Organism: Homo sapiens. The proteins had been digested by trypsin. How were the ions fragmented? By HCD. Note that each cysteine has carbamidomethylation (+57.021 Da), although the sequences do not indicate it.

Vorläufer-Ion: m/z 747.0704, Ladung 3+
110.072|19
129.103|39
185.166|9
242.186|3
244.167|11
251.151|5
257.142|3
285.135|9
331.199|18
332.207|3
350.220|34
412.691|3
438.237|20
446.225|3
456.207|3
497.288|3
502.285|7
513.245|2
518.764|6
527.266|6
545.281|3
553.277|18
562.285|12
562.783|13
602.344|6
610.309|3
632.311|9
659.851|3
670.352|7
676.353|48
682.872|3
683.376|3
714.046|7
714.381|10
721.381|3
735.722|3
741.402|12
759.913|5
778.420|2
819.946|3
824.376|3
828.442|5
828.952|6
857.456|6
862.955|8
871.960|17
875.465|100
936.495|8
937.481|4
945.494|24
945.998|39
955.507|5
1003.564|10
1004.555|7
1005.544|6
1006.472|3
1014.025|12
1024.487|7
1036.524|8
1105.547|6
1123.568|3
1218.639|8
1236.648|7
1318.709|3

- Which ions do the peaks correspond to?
  y8 = 875.465 | y18+++ = 676.353 | y1-H2O = 129.103 | b17-H2O++ = 945.998 | b3 = 350.220 | y17++ = 945.494 | y8++ = 438.237 | Imm-H = 110.072 | y3 = 331.199 | b10-H2O++ = 553.277 | y16++ = 871.960 | b10++ iso1 = 562.783 | precursor-NH3+++ = 741.402 | y18++ = 1014.025 | b10++ = 562.285 | y2 = 244.167 | y9 = 1003.564 | y19+++ iso1 = 714.381 | int PGFKDS = 632.311 | a2 = 185.166 | int HF = 285.135 | b9 = 1036.524 | y16-H2O++ = 862.955 | y17-H2O++ = 936.495 | b11-H2O = 1218.639 | y9++ = 502.285 | b11 = 1236.648 | y19+++ = 714.046 | b9++ = 518.764 | y8-H2O = 857.456 | y11++ = 602.344 | b10-H2O = 1105.547 | int LH = 251.151 | y15++ = 828.442 | b14++ = 759.913 | int HF-CO = 257.142 | b6 = 721.381 | b4 = 497.288 | b12++ iso1 = 683.376 | y4 = 446.225 | b10 = 1123.568 | b12++ = 682.872 | b3-H2O = 332.207 | int LK = 242.186 | y12++ = 659.851 | y12 = 1318.709 | y7 = 778.420

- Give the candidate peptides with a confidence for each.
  {"VLHFSHTVDSLKPGFKDSPK": 0.99}